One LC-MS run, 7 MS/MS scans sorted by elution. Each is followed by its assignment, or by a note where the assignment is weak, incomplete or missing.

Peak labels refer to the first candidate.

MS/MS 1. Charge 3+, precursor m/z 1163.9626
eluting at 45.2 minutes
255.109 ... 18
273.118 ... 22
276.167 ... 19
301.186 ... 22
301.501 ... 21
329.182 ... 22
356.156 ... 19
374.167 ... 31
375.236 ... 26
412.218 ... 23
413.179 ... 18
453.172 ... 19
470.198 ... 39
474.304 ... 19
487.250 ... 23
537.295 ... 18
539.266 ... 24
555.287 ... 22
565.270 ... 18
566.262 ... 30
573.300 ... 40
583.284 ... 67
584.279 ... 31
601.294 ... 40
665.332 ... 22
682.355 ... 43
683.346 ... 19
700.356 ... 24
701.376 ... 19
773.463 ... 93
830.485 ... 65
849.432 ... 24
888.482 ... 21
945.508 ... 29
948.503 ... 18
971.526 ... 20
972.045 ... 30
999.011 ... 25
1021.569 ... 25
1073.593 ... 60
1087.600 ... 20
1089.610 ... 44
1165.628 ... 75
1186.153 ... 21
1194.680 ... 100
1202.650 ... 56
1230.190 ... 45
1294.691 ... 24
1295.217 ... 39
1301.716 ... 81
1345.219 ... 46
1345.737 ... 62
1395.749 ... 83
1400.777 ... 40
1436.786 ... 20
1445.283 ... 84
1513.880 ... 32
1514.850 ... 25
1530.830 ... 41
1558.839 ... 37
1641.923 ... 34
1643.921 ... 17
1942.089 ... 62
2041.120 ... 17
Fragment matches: {"276.167": "y_2 +TR", "375.236": "y_3 +V", "474.304": "y_4 +V", "773.463": "y_6 +NK(cam)", "830.485": "y_7 +G", "945.508": "y_8 +D", "1073.593": "y_9 +K", "1202.650": "y_10 +E", "1301.716": "y_11 +V", "1400.777": "y_12 +V", "1513.880": "y_13 +L", "1641.923": "y_14 +Q", "1942.089": "y_17 +SNV", "971.526": "y_17^2", "2041.120": "y_18 +V", "1089.610": "y_19^2 +H", "1194.680": "y_21^2 +PI", "1230.190": "y_22^2 +A", "1294.691": "y_23^2 +E", "1345.219": "y_24^2 +T", "1395.749": "y_25^2 +T", "1445.283": "y_26^2 +V", "1558.839": "y_29^2 +GGI", "273.118": "b_3 +GSQ", "374.167": "b_4 +T", "601.294": "b_7 +GGI", "700.356": "b_8 +V", "1186.153": "y_21-17^2", "1436.786": "y_26-17^2", "255.109": "b_3-18", "356.156": "b_4-18", "413.179": "b_5-18", "470.198": "b_6-18", "583.284": "b_7-18", "584.279": "b_7-17", "682.355": "b_8-18", "683.346": "b_8-17", "573.300": "a_7", "329.182": "internal TGGI"}
Sequence: GSQTGGIVTTEAPIHVSNVQLVVEKDGNK(cam)VVTR
Match probability: 45%
Other contenders: GSQTGGIVTTEAPIHVSNVQLVVEK(cam)DGNKVVTR - 20%; GSQTGGIVTTEAPIHVSNVQLVVEKD(cam)GNKVVTR - 10%
Measured neutral mass: 3488.866 Da

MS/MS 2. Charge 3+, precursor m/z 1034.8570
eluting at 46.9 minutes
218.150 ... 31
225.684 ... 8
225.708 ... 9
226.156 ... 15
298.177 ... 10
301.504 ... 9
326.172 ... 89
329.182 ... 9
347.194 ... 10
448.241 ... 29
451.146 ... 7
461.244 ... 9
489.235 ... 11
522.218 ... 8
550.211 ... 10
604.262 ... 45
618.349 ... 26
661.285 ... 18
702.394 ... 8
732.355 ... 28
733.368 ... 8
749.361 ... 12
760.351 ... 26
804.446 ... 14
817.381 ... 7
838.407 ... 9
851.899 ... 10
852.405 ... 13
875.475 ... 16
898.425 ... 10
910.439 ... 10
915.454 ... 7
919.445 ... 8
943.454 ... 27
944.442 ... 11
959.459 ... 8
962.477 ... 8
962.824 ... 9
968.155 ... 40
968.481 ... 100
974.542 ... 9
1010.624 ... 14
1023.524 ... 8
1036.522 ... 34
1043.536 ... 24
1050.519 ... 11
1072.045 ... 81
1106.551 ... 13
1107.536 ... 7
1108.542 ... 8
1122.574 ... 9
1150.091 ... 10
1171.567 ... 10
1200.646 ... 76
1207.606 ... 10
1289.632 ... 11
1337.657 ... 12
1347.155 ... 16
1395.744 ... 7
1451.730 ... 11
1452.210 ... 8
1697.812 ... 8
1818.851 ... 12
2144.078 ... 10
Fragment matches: {"218.150": "y_2 +AK", "347.194": "y_3 +E", "448.241": "y_4 +T", "618.349": "y_6 +GI", "804.446": "y_8 +SV", "875.475": "y_9 +A", "974.542": "y_10 +V", "1200.646": "y_12 +PE", "1818.851": "y_16", "959.459": "y_17^2 +V", "1023.524": "y_18^2 +K", "1072.045": "y_19^2 +P", "1150.091": "y_21^2 +GV", "1207.606": "y_22^2 +D", "1451.730": "y_26^2", "298.177": "b_3 +TVP", "329.182": "y_3-18", "1337.657": "y_24-18^2", "943.454": "b_16-17^2", "326.172": "internal PID", "451.146": "internal DYDG", "489.235": "internal PIDY", "604.262": "internal PIDYD", "661.285": "internal PIDYDG", "749.361": "internal PKVTYC(cam)"}
Sequence: TVPIDYDGVPKVTYC(cam)H(cam)PEVASVGITEAK
Match probability: 50%
Other contenders: TVPIDYDGVPK(cam)VTYC(cam)HPEVASVGITEAK - 15%
Measured neutral mass: 3101.549 Da

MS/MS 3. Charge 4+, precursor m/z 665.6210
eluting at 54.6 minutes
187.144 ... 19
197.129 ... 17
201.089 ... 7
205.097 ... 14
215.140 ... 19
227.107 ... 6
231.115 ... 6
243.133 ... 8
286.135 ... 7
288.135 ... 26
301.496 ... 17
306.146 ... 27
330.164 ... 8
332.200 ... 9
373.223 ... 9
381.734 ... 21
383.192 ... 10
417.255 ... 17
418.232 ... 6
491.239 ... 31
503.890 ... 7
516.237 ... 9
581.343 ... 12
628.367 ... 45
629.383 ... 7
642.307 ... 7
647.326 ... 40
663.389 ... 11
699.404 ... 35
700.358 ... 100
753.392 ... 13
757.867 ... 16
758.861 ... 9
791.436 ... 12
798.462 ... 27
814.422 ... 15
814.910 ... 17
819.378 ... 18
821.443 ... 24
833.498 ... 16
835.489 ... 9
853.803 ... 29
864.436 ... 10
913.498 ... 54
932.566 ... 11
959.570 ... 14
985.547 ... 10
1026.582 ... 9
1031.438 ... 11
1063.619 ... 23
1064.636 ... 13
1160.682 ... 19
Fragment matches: {"491.239": "y_4", "647.326": "y_6 +GV", "819.378": "y_8 +GD", "1031.438": "y_10 +PD", "516.237": "y_10^2", "700.358": "y_13^2 +VRL", "757.867": "y_14^2 +D", "814.422": "y_15^2 +L", "821.443": "y_23^3", "853.803": "y_24^3 +P", "197.129": "b_2 +VP", "381.734": "b_7^2", "932.566": "b_9 +VA", "642.307": "y_12-17^2", "373.223": "b_7-17^2", "1026.582": "b_20-17^2", "383.192": "internal LPDG", "663.389": "internal PALRPQ"}
Sequence: VPALRPQVAVLDVRLPDGDGVGVC(cam)R as its M+1 isotope
Match probability: 85%
Monoisotopic mass: 2657.4435 Da | Measured neutral mass: 2658.455 Da (M+1 peak) | Stretches of unproven order: A3-Q7, V8-A9, V13-L15, P16-D17, G18-D19, G20-V21, G22-R25

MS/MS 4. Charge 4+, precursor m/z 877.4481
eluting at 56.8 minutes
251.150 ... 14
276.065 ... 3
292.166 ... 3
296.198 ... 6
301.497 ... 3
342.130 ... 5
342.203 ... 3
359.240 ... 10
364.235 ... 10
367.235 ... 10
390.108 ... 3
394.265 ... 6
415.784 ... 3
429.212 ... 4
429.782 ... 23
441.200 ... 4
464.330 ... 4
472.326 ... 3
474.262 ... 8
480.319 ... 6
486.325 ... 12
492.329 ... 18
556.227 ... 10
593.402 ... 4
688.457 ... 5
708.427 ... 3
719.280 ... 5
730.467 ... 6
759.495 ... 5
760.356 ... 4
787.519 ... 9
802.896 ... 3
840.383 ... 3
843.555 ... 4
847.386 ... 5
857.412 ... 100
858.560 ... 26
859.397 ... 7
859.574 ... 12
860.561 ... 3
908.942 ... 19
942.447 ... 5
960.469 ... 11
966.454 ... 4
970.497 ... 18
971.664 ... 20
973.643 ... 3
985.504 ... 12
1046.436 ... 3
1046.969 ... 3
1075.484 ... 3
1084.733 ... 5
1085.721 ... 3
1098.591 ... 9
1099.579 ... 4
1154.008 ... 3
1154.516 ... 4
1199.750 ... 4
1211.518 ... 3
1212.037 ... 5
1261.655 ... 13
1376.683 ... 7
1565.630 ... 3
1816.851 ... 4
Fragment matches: {"359.240": "y_3 +AIR", "474.262": "y_4 +D", "760.356": "y_7 +GND", "857.412": "y_8 +P", "429.212": "y_8^2", "970.497": "y_9 +I", "1098.591": "y_10 +K", "1261.655": "y_11 +Y", "1376.683": "y_12 +D", "802.896": "y_14^2 +EV", "1816.851": "y_16 +PD", "908.942": "y_16^2", "966.454": "y_17^2 +D", "1154.008": "y_20^2 +TNC(cam)", "1211.518": "y_21^2 +D", "492.329": "b_4", "688.457": "b_6 +PV", "787.519": "b_7 +V", "394.265": "b_7^2", "858.560": "b_8 +A", "429.782": "b_8^2", "486.325": "b_9^2 +I", "1084.733": "b_10 +L", "1199.750": "b_11 +D", "840.383": "y_8-17", "251.150": "internal LH", "276.065": "internal C(cam)D", "292.166": "internal YK", "296.198": "internal PVV", "342.130": "internal PDE", "342.203": "internal ILD", "364.235": "internal LHI", "367.235": "internal PVVA", "390.108": "internal NC(cam)D", "441.200": "internal PDEV", "480.319": "internal PVVAI", "556.227": "internal PDEVD", "593.402": "internal PVVAIL", "1154.516": "y_20^2+i"}
Sequence: KLHIPVVAILDTNC(cam)DPDEVDYKIPGNDDAIR as its M+1 isotope
Match probability: 70%
Other contenders: KLHIPVVAILDTN(deam)C(cam)DPDEVDYKIPGNDDAIR - 15%
Species: Streptomyces peucetius | Measured neutral mass: 3505.763 Da (M+1 peak)

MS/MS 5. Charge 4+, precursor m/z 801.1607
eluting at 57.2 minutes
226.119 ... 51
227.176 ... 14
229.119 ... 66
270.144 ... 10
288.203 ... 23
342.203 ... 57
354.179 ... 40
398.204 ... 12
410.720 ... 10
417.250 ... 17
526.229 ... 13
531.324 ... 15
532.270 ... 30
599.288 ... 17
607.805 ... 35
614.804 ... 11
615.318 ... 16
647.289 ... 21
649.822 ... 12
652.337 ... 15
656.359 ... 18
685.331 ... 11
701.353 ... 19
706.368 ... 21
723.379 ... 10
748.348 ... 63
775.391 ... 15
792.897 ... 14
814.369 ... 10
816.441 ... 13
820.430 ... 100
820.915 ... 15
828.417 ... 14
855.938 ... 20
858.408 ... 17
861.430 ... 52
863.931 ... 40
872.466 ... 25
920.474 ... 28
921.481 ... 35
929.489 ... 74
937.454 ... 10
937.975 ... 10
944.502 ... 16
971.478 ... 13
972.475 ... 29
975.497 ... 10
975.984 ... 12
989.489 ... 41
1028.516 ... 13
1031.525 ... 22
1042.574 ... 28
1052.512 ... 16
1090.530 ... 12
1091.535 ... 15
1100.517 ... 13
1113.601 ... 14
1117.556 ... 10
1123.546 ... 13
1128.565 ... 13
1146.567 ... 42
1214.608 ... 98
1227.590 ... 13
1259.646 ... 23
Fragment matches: {"288.203": "y_2 +LR", "417.250": "y_3 +E", "532.270": "y_4 +D", "647.289": "y_5 +D", "748.348": "y_6 +T", "861.430": "y_7 +L", "989.489": "y_8 +Q", "1117.556": "y_9 +Q", "1214.608": "y_10 +P", "607.805": "y_10^2", "685.331": "b_6", "814.369": "b_7 +E", "649.822": "b_12^2", "706.368": "b_13^2 +I", "820.430": "b_15^2 +LD", "855.938": "b_16^2 +A", "937.454": "b_17^2 +Y", "971.478": "y_8-18", "972.475": "y_8-17", "1100.517": "y_9-17", "599.288": "y_10-17^2", "226.119": "internal PQ", "227.176": "internal IL", "229.119": "internal LD", "342.203": "internal ILD", "354.179": "internal PQQ"}
Sequence: AEQAEREKAEGVILDAYLPQQLTDDELR as its M+1 isotope
Match probability: 99%
Monoisotopic mass: 3199.5997 Da | Measured neutral mass: 3200.614 Da (M+1 peak) | Stretches of unproven order: A1-R6, K8-V12, L14-D15, L27-R28

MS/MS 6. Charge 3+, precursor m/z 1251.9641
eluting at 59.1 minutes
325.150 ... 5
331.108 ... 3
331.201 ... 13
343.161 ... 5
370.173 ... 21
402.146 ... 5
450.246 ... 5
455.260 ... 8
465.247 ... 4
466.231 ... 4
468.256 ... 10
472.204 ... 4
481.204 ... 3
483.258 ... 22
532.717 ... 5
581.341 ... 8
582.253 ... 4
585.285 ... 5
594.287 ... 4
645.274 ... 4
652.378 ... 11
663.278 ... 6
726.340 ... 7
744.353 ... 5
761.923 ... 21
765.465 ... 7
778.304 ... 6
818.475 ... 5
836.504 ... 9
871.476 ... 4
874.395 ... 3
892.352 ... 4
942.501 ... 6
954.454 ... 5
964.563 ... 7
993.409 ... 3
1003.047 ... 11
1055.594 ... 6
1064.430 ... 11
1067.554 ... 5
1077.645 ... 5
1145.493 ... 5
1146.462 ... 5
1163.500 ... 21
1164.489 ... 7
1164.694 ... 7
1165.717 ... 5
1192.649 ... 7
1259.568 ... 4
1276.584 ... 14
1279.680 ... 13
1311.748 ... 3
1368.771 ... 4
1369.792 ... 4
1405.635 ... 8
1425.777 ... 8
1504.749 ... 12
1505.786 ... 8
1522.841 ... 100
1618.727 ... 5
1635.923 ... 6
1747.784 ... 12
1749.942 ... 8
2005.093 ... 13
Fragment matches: {"331.201": "y_3 +SPK", "468.256": "y_4 +H", "581.341": "y_5 +I", "652.378": "y_6 +A", "765.465": "y_7 +L", "836.504": "y_8 +A", "964.563": "y_9 +Q", "1077.645": "y_10 +L", "1164.694": "y_11 +S", "1311.748": "y_12 +F", "1368.771": "y_13 +G", "1425.777": "y_14 +G", "1522.841": "y_15 +P", "761.923": "y_15^2", "1635.923": "y_16 +L", "818.475": "y_16^2", "1749.942": "y_17 +N", "2005.093": "y_20 +PSA", "1003.047": "y_20^2", "1067.554": "y_21^2 +E", "663.278": "b_6", "778.304": "b_7 +D", "892.352": "b_8 +N", "993.409": "b_9 +T", "1064.430": "b_10 +A", "532.717": "b_10^2", "1163.500": "b_11 +V", "582.253": "b_11^2", "1276.584": "b_12 +I", "1405.635": "b_13 +E", "1618.727": "b_15 +VN", "1747.784": "b_16 +E", "874.395": "b_16^2", "450.246": "y_4-18", "1505.786": "y_15-17", "331.108": "b_3-18", "402.146": "b_4-18", "645.274": "b_6-18", "1145.493": "b_11-18", "1146.462": "b_11-17", "1259.568": "b_12-17", "325.150": "internal EVN-18", "343.161": "internal EVN", "370.173": "internal PSAN", "472.204": "internal EVNE", "483.258": "internal PSANL"}
Sequence: SC(cam)TAKDDNTAVIEVNEPSANLPGGFSLQALAIHSPK as its M+2 isotope
Match probability: 99%
Monoisotopic mass: 3750.8523 Da | Measured neutral mass: 3752.870 Da (M+2 peak) | Stretches of unproven order: S1-D6, V14-N15, P17-A19, S34-K36

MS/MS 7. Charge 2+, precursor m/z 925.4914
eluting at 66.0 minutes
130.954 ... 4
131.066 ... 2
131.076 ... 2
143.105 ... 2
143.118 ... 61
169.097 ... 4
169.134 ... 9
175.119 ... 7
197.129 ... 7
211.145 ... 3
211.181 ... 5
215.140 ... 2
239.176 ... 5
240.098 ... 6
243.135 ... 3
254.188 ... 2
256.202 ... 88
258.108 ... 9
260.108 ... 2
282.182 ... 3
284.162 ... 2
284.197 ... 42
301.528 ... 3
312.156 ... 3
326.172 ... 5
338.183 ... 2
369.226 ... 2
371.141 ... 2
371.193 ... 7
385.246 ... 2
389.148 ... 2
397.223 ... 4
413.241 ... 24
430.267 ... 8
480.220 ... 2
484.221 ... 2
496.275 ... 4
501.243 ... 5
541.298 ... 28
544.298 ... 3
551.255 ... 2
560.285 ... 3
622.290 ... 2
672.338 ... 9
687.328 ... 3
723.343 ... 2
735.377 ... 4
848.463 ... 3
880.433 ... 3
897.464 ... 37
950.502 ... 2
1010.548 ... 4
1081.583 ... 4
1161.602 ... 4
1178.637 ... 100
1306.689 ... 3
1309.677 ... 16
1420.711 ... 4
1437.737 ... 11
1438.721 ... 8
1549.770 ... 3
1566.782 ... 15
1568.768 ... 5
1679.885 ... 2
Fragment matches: {"175.119": "y_1 +R", "338.183": "y_2 +Y", "501.243": "y_3 +Y", "687.328": "y_4 +W", "897.464": "y_6 +PL", "1010.548": "y_7 +I", "1081.583": "y_8 +A", "1178.637": "y_9 +P", "1309.677": "y_10 +M", "1437.737": "y_11 +Q", "1566.782": "y_12 +E", "284.197": "b_2 +(cam)-LL", "413.241": "b_3 +E", "541.298": "b_4 +Q", "672.338": "b_5 +M", "484.221": "y_3-17", "880.433": "y_6-17", "1161.602": "y_9-17", "1420.711": "y_11-17", "143.118": "a_1", "256.202": "a_2", "385.246": "a_3", "169.097": "internal PA", "211.145": "internal IP", "215.140": "internal LE-28", "240.098": "internal EQ-18", "243.135": "internal LE", "258.108": "internal EQ", "260.108": "internal QM", "282.182": "internal PAI", "371.141": "internal EQM-18", "371.193": "internal LEQ", "389.148": "internal EQM", "397.223": "internal PLW", "560.285": "internal PLWY"}
Sequence: (cam)-LLEQMPAIPLWYYR
Match probability: 70%
Measured neutral mass: 1848.968 Da

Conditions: Organism: Streptomyces peucetius subsp. caesius. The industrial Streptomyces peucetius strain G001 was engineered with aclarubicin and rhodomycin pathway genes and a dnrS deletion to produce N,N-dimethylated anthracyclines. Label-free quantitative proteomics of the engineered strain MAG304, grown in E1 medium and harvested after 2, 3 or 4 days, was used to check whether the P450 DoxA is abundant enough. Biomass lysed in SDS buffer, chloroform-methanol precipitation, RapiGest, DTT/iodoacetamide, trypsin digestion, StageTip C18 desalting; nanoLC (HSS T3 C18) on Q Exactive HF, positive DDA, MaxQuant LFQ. The digestion used trypsin. Acquired on Q Exactive HF with HCD.